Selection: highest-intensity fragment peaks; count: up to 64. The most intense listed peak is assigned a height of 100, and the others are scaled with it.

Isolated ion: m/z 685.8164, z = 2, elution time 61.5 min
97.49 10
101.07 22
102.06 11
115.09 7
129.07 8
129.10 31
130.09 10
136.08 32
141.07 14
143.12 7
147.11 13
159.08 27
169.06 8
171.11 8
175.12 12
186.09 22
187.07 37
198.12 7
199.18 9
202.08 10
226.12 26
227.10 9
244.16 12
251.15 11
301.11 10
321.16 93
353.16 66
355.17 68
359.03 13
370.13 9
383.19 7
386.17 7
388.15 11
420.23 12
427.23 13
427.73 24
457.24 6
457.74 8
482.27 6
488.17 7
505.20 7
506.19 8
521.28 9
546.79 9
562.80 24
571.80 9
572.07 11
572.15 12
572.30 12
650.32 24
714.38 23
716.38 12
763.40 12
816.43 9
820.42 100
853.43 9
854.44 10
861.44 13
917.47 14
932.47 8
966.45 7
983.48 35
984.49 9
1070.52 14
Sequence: GENSYGLETVC[+71.0371]K (90%)
Modified residues: propionamide on C11
Elemental formula: C57H91N15O22S
Calculated monoisotopic mass: 1369.6184 Da
Cleavages seen: 10 of 11
Neutral mass: 1369.618 Da
Ions assigned:
mz,ion
102.06,E immonium
129.10,y1-H2O
130.09,y1-NH3
136.08,Y immonium
143.12,GL-CO internal
147.11,y1
159.08,a2
169.06,b2-H2O
171.11,GL internal
187.07,b2
202.08,NS internal
301.11,b3
321.16,y2
370.13,b4-H2O
388.15,b4
420.23,y3
521.28,y4
650.32,y5
763.40,y6
820.42,y7
966.45,y8-NH3
983.48,y8
1070.52,y9

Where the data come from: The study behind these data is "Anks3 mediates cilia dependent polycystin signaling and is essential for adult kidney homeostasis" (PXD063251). Derived from Mus musculus. Experimental condition: strain: Pkd1 flox/flox; Pax8rtTA; TetOCre; material: primary kidney cell culture; extract: anti-Anks3 immunoprecipitate, 75 kDa gel band. The peptides come from proteins digested with trypsin. Data were collected on Q Exactive Plus.